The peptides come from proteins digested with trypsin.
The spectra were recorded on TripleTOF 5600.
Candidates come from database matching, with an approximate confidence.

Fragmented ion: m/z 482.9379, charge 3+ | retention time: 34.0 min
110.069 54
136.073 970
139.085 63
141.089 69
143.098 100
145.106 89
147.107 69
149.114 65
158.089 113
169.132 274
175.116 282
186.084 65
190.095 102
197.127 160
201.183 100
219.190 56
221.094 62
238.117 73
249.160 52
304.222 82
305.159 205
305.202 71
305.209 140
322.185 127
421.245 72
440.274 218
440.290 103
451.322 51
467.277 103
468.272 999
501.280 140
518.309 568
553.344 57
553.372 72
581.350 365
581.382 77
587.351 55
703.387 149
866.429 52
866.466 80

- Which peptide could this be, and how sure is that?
  (itraq8)-YLYGQPVFR (99%)

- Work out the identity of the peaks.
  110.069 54 ?
136.073 970 immonium Y
139.085 63 ?
141.089 69 ?
143.098 100 ?
145.106 89 ?
147.107 69 ?
149.114 65 ?
158.089 113 y1-NH3
169.132 274 int(PV-CO)
175.116 282 y1
186.084 65 int(GQ)
190.095 102 ?
197.127 160 int(PV)
201.183 100 ?
219.190 56 ?
221.094 62 ?
238.117 73 ?
249.160 52 ?
304.222 82 ?
305.159 205 y2-NH3
305.202 71 ?
305.209 140 whole tag
322.185 127 y2
421.245 72 y3
440.274 218 a1
440.290 103 ?
451.322 51 ?
467.277 103 ?
468.272 999 b1
501.280 140 y4-NH3
518.309 568 y4
553.344 57 ?
553.372 72 a2
581.350 365 b2
581.382 77 ?
587.351 55 ?
703.387 149 y6
866.429 52 ?
866.466 80 y7

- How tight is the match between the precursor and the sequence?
  The theoretical m/z is 482.9397, which gives an error of -3.8 ppm.

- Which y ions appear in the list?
  y1, y2, y3, y4, y6 and y7.

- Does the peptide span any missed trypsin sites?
  It has none.